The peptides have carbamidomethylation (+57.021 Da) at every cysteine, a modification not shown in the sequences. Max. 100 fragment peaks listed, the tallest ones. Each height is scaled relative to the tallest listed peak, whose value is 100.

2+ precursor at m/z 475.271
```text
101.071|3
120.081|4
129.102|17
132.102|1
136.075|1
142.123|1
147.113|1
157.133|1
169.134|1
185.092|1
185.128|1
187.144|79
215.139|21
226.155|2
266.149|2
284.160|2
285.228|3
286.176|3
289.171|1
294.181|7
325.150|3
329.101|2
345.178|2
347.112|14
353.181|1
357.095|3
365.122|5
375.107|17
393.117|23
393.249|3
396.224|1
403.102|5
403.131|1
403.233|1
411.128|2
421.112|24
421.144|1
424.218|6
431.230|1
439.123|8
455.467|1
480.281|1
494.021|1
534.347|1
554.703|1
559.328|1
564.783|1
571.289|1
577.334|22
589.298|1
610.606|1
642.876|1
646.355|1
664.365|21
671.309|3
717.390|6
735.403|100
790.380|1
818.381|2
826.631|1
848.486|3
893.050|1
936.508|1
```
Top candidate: TLASPSVFK - 99%
PTMs: none; Chemical formula: C44H72N10O13; Theoretical neutral mass: 948.5280 Da; Share of listed intensity explained: 66%; Cleavages seen: 8 of 8; Source protein: Protein aurora borealis (BORA, Q6PGQ7); Residues: 38-46; Neutral mass: 948.527 Da; Order not fixed by the main ion series: none
Assignments: 147.113 (y1), 294.181 (y2), 393.249 (y3), 480.281 (y4), 577.334 (y5), 289.171 (y5^2), 664.365 (y6), 735.403 (y7), 848.486 (y8), 215.139 (b2), 286.176 (b3), 129.102 (y1-18), 559.328 (y5-18), 646.355 (y6-18), 717.390 (y7-18), 187.144 (a2), 157.133 (internal-LA-28), 185.092 (internal-SP), 185.128 (internal-LA), 266.149 (internal-PSV-18), 284.160 (internal-PSV), 431.230 (internal-PSVF), 120.081 (immonium F)

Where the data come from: The sample was prepared from Homo sapiens. Immunopeptidomics of the Jurkat T-cell leukemia line, in which HLA class I peptides were isolated after cell lysis with different detergents at concentrations above or below their critical micelle concentration. The data serve to test a computational pipeline that refines peptide-spectrum assignment using the HLA allele binding specificities of the cell line. Detergent lysis, W6/32 anti-HLA class I immunoprecipitation, acid elution, reversed-phase prefractionation pooled into two fractions (odd/even), nano-UPLC-MS/MS on Orbitrap Fusion Lumos, unspecific cleavage, label-free. Recorded for this sample: strain: Jurkat; material: cells; health: T-cell acute lymphoblastic leukemia; treatment: lysis with sodium deoxycholate; dose: 0.25% (w/v); extract: HLA class I immunoprecipitation (W6/32); fraction: pooled odd fractions. The samples were not digested with a protease. Instrument of acquisition: Orbitrap Fusion Lumos.